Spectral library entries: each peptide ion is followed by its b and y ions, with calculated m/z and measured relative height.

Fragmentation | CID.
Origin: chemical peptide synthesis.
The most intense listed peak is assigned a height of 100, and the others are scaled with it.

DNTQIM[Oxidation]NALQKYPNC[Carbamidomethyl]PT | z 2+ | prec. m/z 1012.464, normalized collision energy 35
377.149 10 y3
572.267 5 b5
588.245 75 y5
718.846 1 b12++
719.303 6 b6
751.308 47 y6
783.376 2 y13++
824.393 3 b14++
833.346 4 b7
847.405 4 y14++
879.403 54 y7
897.929 5 y15++
904.383 74 b8
952.935 7 b16++
954.951 5 y16++
1017.467 5 b9
1120.546 16 y9
1145.526 24 b10
1191.583 5 y10
1273.620 19 b11
1305.626 8 y11
1436.684 100 b12
1452.661 7 y12
1533.737 1 b13
1565.745 3 y13
1647.780 8 b14
1807.810 7 b15

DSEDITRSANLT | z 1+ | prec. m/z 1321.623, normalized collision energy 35
661.363 2 y6
762.410 2 y7
817.369 4 b7
875.495 43 y8
904.401 1 b8
975.438 1 b9
990.521 15 y9
1089.481 6 b10
1119.564 2 y10
1202.565 10 b11
1206.596 100 y11

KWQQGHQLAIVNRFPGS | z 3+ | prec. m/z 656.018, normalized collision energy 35
260.124 11 y3
315.182 2 b2
383.193 3 b6++
407.193 4 y4
443.240 1 b3
445.248 1 y8++
447.222 20 b7++
480.767 2 y9++
503.764 23 b8++
537.309 1 y10++
539.283 55 b9++
563.294 6 y5
571.299 2 b4
595.825 35 b10++
601.338 2 y11++
628.320 7 b5
645.359 22 b11++
669.867 1 y12++
677.337 31 y6
698.378 2 y13++
702.381 7 b12++
762.408 4 y14++
765.379 14 b6
776.405 49 y7
780.431 13 b13++
826.437 4 y15++
853.966 100 b14++
889.489 37 y8
893.438 3 b7
902.492 2 b15++
919.476 38 y16++
931.003 3 b16++
960.526 28 y9
1006.522 1 b8
1073.610 9 y10
1077.559 2 b9

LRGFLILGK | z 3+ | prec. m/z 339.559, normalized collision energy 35
147.113 2 y1
159.113 9 y3++
204.134 23 y2
215.655 28 y4++
237.645 3 b4++
270.192 2 b2
272.197 7 y5++
294.187 36 b5++
317.218 100 y3
350.729 75 b6++
407.271 36 b7++
430.302 54 y4
435.782 1 b8++
452.292 3 y8++
474.282 9 b4
543.386 4 y5
587.366 51 b5
700.450 11 b6